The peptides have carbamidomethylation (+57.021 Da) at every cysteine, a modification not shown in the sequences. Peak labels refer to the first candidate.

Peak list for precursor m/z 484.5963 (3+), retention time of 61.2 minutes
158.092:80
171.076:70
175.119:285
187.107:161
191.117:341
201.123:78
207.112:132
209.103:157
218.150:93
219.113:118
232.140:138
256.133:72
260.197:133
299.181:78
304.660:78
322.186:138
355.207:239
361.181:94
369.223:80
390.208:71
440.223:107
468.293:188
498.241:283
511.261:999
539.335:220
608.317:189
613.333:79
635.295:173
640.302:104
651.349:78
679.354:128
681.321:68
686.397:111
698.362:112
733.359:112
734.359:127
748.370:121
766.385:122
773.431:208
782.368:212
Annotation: y2 (218.150); y3 (355.207); y4 (468.293); y5 (539.335); y6 (686.397); y7 (773.431); b3 (299.181); b5 (511.261); b5^2+ (256.133); b6 (608.317); b6^2+ (304.660); b7 (679.354); b8 (766.385); y2-NH3 (201.123); b8-H2O (748.370); FA-CO internal (191.117); HA internal (209.103); FA internal (219.113); AIH internal (322.186); ARPD internal (440.223)
Hits:
  AARPDPASFAIHAK - high, 99%
Modifications: none | Monoisotopic mass: 1450.7681 Da | Matched intensity: 59% | Species: Ruegeria pomeroyi | Neutral mass: 1450.767 Da

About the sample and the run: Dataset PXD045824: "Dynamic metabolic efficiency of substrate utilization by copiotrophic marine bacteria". The study's record names Alteromonas macleodii and Ruegeria pomeroyi DSS-3. The sample: strain: DSS-3; material: cells; medium: acetate. Cleavage enzyme: trypsin. Acquired on Orbitrap Fusion.